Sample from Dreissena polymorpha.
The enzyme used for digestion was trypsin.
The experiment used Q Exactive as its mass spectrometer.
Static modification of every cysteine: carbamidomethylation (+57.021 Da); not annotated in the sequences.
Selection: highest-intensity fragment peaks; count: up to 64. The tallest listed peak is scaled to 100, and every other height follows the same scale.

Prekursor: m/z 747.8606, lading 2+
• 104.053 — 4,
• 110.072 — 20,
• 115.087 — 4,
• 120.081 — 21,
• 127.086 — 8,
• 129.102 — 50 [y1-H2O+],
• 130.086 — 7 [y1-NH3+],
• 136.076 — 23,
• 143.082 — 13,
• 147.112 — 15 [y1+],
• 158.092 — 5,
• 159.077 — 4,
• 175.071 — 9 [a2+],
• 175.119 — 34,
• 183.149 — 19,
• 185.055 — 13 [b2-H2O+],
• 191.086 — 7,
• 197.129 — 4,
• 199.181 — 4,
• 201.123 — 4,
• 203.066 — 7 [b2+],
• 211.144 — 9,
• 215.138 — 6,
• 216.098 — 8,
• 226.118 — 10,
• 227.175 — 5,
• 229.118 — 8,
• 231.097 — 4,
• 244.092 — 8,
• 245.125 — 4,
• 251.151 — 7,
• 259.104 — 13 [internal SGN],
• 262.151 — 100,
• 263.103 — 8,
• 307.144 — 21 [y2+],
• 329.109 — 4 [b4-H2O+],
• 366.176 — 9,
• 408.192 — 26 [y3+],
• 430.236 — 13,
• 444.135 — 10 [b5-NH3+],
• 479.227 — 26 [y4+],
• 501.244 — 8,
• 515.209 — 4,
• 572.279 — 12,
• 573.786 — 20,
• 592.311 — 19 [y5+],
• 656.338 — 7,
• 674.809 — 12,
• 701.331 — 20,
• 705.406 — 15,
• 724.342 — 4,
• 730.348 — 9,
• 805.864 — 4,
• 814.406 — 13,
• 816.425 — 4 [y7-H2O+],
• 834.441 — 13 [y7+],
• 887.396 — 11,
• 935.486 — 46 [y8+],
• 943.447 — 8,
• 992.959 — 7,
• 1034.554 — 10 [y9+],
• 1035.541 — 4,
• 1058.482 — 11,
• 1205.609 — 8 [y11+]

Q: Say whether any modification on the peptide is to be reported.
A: None.

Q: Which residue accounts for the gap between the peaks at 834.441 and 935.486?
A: Difference 101.045, in line with threonine (T) (residue mass 101.048).

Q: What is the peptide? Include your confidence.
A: DSSGNVTEILATCK [99%]

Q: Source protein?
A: Probable glutamine--tRNA ligase (DPMN_121065, A0A9D4GSU7), residues 660 to 673; it is shared, with other genes numbering 1.

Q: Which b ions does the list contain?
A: b2.